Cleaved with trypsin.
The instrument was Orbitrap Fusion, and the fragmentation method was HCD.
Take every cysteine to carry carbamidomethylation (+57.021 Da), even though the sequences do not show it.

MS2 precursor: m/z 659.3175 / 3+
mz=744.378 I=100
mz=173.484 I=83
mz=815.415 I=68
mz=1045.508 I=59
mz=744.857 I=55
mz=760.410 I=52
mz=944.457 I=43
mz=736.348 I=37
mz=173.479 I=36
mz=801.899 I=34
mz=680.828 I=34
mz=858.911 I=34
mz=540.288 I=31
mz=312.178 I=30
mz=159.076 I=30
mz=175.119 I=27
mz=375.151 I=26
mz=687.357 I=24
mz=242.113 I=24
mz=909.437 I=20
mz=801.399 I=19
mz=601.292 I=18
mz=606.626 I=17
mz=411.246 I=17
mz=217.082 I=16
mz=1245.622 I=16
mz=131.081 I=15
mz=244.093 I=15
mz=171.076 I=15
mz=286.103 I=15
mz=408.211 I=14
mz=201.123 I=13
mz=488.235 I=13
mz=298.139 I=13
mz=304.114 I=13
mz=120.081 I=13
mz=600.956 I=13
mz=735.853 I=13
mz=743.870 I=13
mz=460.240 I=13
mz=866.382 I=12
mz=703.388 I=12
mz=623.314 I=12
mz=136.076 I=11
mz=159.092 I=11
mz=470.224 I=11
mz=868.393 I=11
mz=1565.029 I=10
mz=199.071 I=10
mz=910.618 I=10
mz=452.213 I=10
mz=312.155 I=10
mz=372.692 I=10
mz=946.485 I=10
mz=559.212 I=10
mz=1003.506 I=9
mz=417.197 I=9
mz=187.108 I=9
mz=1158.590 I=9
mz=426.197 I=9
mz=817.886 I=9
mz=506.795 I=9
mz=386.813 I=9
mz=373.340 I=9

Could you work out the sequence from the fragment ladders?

The 3+ precursor ion, m/z 659.3175, has neutral mass 1974.931 Da.

y ladder as read from the C-terminus, with water plus a proton (19.018) as the base:
y1 175.119: +156.101 = R
y2 312.178: +137.059 = H
y3 411.246: +99.068 = V
y4 540.288: +129.042 = E
y5 687.357: +147.069 = F
y6 744.378: +57.021 = G
y7 815.415: +71.037 = A
y8 944.457: +129.042 = E
y9 1045.508: +101.051 = T
y10 1158.590: +113.082 = L/I
y11 1245.622: +87.032 = S
Last y -> MH+ (whole peptide): 730.32 = an unread stretch

b ladder (N-terminus first), start = proton (1.007):
b2 159.076: +158.069 = tentatively A + S, or G + T, order unknown
b4 375.151: +216.075 = tentatively D + T, or E + S, order unknown
b5 488.235: +113.084 = L/I

The complement of y 1245.622 lies 243.09 from b 488.235: tentatively D + Q, or E + N, or G + W, order unknown

Together the steps give (158.069 Da)(216.075 Da)L(243.09 Da)SLTEAGFEVHR, with each open stretch written as its mass. Leu and Ile weigh the same, so both are written L.

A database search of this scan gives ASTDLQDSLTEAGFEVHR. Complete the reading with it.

The gap of 158.069 is AS, calculated 158.069.
The gap of 216.075 is TD, calculated 216.075.
The gap of 243.09 is QD, calculated 243.086.
Calculated mass 1974.928 Da; observed 1974.931 Da.

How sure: 0.99
Peak annotations:
- 744.378: y6
- 815.415: y7
- 1045.508: y9
- 744.857: y13^2+
- 944.457: y8
- 736.348: y13-NH3^2+
- 801.899: y14^2+ isotope
- 680.828: y12^2+
- 858.911: y15^2+
- 540.288: y4
- 312.178: y2
- 159.076: b2
- 175.119: y1
- 375.151: b4
- 687.357: y5
- 242.113: b3-H2O
- 909.437: y16^2+
- 801.399: y14^2+
- 606.626: y16^3+
- 411.246: y3
- 217.082: TD internal
- 1245.622: y11
- 131.081: a2
- 244.093: QD internal
- 286.103: STD-H2O internal
- 408.211: y7^2+
- 201.123: SL internal
- 488.235: b5
- 304.114: STD internal
- 120.081: imm(F)
- 735.853: y13-H2O^2+
- 460.240: a5
- 623.314: y11^2+
- 470.224: b5-H2O
- 199.071: TD-H2O internal
- 372.692: y6^2+
- 417.197: STDL internal
- 1158.590: y10
Apparently also in the isolation window: EDAGWGPNAVFR [z=2] - b5 559.212, y6 703.388, y7 760.410, y8 946.485, y9 1003.506